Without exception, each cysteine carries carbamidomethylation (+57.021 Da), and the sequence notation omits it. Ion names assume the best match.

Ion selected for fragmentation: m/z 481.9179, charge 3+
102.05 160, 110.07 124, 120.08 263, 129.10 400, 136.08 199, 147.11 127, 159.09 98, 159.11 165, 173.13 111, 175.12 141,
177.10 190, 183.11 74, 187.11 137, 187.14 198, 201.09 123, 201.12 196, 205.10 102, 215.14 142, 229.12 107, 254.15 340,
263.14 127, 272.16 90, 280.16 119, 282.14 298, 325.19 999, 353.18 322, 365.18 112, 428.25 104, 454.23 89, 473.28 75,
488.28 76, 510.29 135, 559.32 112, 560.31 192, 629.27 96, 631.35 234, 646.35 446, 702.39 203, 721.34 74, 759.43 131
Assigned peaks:
- 175.12: y_1 +R
- 473.28: y_4 +NLA
- 560.31: y_5 +S
- 631.35: y_6 +A
- 702.39: y_7 +A
- 229.12: b_2 +VE
- 629.27: b_6
- 201.12: a_2
- 102.05: imm E
Peptide call: VEEAEALAASNLAR (confidence 0.99)
Molecular formula: C60H102N18O23
Error: -3.2 ppm
Bond coverage: 7 of 13
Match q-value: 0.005
From protein: Myosin heavy chain, striated muscle-like isoform X1 (LOC116299520, A0A6P8IE54)
Protein positions: 1872-1885
Precursor neutral mass: 1442.732 Da

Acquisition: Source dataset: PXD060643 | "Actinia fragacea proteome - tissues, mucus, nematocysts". The material is from Actinia fragacea. Sample details: extract: SDT buffer protein extract, trypsin digest. Digestion protease: trypsin. Mass spectrometer: Q Exactive HF. Fragmentation method: HCD.